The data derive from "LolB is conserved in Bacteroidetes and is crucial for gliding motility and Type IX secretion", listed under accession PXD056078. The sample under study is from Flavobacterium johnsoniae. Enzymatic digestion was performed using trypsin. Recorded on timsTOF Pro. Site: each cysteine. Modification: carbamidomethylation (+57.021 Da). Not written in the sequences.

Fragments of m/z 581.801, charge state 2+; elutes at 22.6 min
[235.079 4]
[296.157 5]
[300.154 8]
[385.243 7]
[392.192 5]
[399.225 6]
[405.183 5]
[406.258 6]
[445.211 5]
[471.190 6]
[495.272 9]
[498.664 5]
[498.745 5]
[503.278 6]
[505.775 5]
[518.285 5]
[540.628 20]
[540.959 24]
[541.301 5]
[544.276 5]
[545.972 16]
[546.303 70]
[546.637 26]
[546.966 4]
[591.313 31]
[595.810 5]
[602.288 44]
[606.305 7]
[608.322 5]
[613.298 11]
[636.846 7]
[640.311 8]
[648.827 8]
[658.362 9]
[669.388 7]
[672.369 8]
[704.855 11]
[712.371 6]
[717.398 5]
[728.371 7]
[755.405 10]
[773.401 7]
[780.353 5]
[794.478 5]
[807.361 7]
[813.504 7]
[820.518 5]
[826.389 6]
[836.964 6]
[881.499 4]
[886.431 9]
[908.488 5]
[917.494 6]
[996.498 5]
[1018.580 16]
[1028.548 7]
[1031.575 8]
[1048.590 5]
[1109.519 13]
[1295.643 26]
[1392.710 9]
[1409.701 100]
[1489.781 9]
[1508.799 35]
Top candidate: YLNGIPENSR - very likely, 90%
Modified residues: none | Formula: C50H79N15O17 | Intensity explained: 9% | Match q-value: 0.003
Ions assigned: 544.276 (b5-NH3); 602.288 (y5); 658.362 (b6); 886.431 (y8)